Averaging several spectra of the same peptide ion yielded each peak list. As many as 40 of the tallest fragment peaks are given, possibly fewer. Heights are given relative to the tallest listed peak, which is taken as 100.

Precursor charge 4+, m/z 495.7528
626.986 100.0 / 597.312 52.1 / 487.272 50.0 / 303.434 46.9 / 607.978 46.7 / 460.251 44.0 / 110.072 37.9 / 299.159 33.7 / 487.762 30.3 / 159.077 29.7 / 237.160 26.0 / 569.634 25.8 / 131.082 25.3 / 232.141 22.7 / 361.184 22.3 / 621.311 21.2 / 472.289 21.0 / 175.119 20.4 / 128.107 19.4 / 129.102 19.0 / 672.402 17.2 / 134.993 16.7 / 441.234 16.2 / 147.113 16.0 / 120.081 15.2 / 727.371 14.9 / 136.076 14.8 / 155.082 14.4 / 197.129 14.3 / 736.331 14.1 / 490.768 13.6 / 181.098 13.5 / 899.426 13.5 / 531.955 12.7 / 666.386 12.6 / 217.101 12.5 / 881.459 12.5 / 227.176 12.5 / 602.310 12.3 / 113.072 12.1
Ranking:
1. TGDNVRLDEVGNLHVEGR 0.99
Formula: C81H134N28O30 | Calculated monoisotopic mass: 1978.9821 Da | Backbone bonds with an ion: 10 of 17 | Order not shown by the fragments: N4-E9, G11-L13
Fragment assignments:
175.12 y1 +R
232.14 y2 +G
361.18 y3 +E
181.10 y3 2+
460.25 y4 +V
597.31 y5 +H
299.16 y5 2+
881.46 y8 +GNL
441.23 y8 2+
490.77 y9 2+ +V
569.63 y15 3+
607.98 y16 3+ +D
626.99 y17 3+ +G
159.08 b2 +TG
131.08 a2
110.07 immonium H

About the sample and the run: Species: Escherichia coli. How were the ions fragmented? By HCD.